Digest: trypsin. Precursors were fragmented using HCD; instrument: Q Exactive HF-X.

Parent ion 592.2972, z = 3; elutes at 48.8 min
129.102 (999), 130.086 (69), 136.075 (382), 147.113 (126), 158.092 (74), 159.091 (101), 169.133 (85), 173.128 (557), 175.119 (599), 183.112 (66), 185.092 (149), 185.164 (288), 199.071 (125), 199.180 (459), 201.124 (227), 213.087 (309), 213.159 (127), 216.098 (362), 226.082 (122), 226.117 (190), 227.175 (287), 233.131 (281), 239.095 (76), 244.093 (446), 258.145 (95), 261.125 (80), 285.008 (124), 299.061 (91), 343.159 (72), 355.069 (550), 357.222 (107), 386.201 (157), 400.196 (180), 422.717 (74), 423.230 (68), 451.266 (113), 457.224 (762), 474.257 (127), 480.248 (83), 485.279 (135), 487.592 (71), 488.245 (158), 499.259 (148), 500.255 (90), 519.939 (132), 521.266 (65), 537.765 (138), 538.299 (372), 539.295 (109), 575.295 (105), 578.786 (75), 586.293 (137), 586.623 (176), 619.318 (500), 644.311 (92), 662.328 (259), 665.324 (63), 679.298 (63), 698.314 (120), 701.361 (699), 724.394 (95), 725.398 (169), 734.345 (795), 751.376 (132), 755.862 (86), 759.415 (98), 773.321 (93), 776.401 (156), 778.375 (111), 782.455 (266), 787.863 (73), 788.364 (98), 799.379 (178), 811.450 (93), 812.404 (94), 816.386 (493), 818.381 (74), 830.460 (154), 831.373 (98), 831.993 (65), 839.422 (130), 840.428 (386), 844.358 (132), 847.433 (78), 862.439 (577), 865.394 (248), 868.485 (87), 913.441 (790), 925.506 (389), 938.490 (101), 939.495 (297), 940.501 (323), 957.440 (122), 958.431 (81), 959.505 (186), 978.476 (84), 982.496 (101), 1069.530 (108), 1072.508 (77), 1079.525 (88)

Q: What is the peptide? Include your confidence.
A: SLRFDDKPDYSYLR - 0.99

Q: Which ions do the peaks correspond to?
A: b6 = 734.345; y7 = 913.441; y7++ = 457.224; y5 = 701.361; y1 = 175.119; b7 = 862.439; a2 = 173.128; b5 = 619.318; y6 = 816.386; Y immonium = 136.075; y4 = 538.299; b2 = 201.124; precursor-NH3+++ = 586.623; b9++ = 537.765; precursor-H2O+++ = 586.293; y3 = 451.266; b3 = 357.222; b8++ = 480.248; y9++ = 578.786; y1-NH3 = 158.092; b7-H2O++ = 422.717; b2-H2O = 183.112; y8++ = 521.266
Likely also present: NEVDSTLTFR (2+, m/z 591.29): b2 = 244.093; b3 = 343.159; y6 = 724.394; y7 = 839.422; y8 = 938.490